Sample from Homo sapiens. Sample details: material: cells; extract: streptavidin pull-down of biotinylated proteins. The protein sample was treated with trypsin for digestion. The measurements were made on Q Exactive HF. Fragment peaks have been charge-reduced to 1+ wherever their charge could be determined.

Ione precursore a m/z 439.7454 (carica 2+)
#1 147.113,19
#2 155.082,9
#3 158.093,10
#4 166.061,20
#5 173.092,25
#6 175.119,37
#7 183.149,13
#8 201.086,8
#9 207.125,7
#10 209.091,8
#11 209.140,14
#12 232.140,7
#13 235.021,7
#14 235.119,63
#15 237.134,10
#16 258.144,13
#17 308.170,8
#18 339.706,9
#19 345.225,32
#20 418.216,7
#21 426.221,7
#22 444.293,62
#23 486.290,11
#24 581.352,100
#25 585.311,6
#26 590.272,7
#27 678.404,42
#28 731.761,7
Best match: AEPHVLGR (0.99)
PTMs: none; Molecular formula: C38H63N13O11; Precursor mass error: -0.9 ppm; Cleavages seen: 6 of 7; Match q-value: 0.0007; Taxon: Homo sapiens
Marked peaks: y1 = 175.119; y2 = 232.140; y3 = 345.225; y4 = 444.293; y5 = 581.352; y6 = 678.404; y6++ = 339.706; b2 = 201.086; y1-NH3 = 158.093; a2 = 173.092; internal-PH-CO = 207.125; internal-HV-CO = 209.140; internal-PH = 235.119; internal-HV = 237.134